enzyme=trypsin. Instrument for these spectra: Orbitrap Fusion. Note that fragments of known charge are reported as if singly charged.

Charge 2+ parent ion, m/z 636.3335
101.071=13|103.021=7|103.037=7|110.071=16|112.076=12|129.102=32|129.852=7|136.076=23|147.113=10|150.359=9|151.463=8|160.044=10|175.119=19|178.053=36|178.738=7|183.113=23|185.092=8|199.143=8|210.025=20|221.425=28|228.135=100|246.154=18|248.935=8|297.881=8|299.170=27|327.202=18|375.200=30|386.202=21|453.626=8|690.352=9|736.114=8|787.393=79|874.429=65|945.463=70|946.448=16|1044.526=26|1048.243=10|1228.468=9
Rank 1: GAVVASPSIDEAR (99%)
PTMs: none
Elemental formula: C53H90N16O20
Bonds covered: 8 of 12
Measured neutral mass: 1270.652 Da
Peak annotations:
175.119 y1+
246.154 y2+
375.200 y3+
690.352 y6+
787.393 y7+
874.429 y8+
945.463 y9+
1044.526 y10+
228.135 b3+
327.202 b4+
101.071 a2+
185.092 internal SP
199.143 internal VV